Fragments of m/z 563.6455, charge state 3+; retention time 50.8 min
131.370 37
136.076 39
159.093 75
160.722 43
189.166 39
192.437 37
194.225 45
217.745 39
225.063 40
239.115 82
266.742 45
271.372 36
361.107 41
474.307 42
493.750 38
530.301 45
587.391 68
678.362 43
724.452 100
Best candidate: THAELQVWHILSVR (fairly high)
PTMs: none | Calculated mass: 1687.9158 Da | Error: -0.7 ppm | Cleavages seen: 4 of 13 | Observed mass: 1687.915 Da
Peak labels: 474.307: y4, 587.391: y5, 724.452: y6, 239.115: b2, 159.093: immonium W

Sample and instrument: The protease here was trypsin. Instrument and fragmentation method: Orbitrap Exploris 480, HCD.